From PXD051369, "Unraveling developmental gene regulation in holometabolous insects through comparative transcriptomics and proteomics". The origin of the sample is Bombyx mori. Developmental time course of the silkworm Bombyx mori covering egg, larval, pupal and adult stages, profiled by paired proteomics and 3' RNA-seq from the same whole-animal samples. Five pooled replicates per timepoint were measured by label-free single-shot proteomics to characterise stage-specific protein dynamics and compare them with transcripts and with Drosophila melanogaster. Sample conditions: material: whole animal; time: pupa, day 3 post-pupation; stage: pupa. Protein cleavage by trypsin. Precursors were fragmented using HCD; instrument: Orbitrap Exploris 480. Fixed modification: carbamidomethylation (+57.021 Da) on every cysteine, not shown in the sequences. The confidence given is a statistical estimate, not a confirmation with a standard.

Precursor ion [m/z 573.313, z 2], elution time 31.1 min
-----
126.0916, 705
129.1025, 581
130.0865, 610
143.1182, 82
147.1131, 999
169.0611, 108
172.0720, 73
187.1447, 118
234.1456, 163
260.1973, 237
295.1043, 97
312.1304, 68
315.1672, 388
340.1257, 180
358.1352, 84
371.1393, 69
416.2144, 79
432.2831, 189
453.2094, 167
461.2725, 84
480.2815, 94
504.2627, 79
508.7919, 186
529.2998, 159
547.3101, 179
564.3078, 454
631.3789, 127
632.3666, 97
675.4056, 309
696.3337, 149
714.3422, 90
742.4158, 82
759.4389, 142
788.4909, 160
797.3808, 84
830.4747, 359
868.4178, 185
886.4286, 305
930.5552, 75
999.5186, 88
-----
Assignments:
y(1) 147.1131
y(1)-NH3 130.0865
y(1)-H2O 129.1025
precursor-H2O²⁺ 564.3078
y(6) 675.4056
b(9) 886.4286
y(2) 260.1973
y(4) 432.2831
y(10)²⁺ 508.7919
b(9)-H2O 868.4178
b(4)-H2O 340.1257
y(5) 547.3101
b(5)-H2O 453.2094
y(7) 788.4909
y(5)-H2O 529.2998
b(7)-H2O 696.3337
b(2)-H2O 169.0611
y(9)²⁺ 480.2815
b(7) 714.3422
b(10) 999.5186
b(4) 358.1352
b(8)-H2O 797.3808
internal KDTA 416.2144
internal GN 172.0720
Call: EGGNLKDTAIK
Confidence: very strong
PTMs: none; Chemical formula: C48H84N14O18; Matched intensity: 68%; Bonds covered: 8 of 10; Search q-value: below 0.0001; Precursor neutral mass: 1144.611 Da; Residues whose order the peaks leave open: G3-N4, T8-A9